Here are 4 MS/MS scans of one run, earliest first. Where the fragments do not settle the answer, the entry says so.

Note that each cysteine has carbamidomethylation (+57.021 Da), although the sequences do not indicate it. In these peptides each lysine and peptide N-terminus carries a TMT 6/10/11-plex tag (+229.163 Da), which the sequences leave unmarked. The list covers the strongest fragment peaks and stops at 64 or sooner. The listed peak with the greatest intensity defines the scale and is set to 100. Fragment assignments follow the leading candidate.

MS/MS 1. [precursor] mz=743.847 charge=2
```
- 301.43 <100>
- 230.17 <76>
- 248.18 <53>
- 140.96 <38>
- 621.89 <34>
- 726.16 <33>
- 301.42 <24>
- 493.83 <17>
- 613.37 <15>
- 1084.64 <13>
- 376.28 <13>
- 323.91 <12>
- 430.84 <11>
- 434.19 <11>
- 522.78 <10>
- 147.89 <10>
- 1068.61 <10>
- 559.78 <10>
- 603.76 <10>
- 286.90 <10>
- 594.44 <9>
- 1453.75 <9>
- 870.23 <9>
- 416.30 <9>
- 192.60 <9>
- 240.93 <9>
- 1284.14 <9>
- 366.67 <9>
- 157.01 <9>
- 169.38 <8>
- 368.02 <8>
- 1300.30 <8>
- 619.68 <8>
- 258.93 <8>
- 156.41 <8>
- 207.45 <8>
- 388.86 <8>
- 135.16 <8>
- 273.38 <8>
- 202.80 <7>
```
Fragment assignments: none
Interpretation: no reliable match
Precursor neutral mass: 1485.679 Da

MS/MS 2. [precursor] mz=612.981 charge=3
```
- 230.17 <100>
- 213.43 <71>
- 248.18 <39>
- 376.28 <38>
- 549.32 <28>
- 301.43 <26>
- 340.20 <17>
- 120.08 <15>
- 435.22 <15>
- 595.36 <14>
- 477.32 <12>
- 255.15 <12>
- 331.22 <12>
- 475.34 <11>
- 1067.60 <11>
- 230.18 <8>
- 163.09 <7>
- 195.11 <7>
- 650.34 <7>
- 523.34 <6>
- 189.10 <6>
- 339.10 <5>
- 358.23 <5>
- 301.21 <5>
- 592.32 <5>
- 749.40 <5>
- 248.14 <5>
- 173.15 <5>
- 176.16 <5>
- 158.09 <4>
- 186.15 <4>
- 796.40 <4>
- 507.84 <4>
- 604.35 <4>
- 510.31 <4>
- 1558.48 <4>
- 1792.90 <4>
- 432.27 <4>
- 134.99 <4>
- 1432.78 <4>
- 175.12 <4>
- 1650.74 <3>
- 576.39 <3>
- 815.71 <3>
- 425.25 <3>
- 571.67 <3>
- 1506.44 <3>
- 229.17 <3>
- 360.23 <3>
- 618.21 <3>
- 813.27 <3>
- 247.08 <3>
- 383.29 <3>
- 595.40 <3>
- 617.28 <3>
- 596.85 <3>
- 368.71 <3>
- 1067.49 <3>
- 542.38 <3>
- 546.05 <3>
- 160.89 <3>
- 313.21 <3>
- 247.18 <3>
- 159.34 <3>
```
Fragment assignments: none
Interpretation: none found
Precursor neutral mass: 1835.921 Da

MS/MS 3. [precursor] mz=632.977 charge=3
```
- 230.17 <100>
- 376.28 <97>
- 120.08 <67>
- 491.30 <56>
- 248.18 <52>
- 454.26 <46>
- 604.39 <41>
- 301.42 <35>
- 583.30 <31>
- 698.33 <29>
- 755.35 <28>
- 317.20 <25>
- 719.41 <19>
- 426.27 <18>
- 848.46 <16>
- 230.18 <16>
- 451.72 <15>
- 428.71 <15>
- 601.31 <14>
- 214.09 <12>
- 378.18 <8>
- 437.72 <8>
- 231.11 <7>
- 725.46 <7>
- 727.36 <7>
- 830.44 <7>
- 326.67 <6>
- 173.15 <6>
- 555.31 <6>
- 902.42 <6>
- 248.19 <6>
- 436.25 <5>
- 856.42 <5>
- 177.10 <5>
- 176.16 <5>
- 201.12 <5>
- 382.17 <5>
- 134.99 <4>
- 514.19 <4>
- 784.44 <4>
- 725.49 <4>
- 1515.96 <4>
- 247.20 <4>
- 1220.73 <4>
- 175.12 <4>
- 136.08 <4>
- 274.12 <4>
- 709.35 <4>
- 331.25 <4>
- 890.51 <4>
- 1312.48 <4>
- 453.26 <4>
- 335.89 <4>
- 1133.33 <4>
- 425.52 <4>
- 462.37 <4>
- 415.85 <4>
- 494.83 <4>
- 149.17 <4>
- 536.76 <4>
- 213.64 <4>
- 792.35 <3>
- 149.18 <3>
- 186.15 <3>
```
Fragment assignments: none
Interpretation: unidentified
Precursor neutral mass: 1895.909 Da

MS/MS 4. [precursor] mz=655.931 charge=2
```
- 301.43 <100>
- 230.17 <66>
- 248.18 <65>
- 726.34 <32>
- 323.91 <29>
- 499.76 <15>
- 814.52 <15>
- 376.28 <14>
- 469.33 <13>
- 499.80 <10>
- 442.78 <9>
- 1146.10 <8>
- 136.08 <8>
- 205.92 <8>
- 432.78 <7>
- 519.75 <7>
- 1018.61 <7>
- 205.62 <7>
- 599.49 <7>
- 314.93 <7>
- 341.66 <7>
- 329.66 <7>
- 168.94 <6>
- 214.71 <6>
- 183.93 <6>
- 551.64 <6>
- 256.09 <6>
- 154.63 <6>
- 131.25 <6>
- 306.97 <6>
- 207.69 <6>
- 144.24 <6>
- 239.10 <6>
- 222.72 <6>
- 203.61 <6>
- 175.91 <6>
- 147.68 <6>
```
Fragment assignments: none
Interpretation: none found
Precursor neutral mass: 1309.847 Da

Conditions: Sample source (organism): Mus musculus. Sample conditions: run type: fraction series; material: hippocampus; time: 12 months of age; extract: RIPA-insoluble fraction (8 M urea, 2% SDS); tmt mix: wild type and N40K transgenic; fraction: 15. Proteins were digested with trypsin. Instrument: Q Exactive HF (fragmentation by HCD).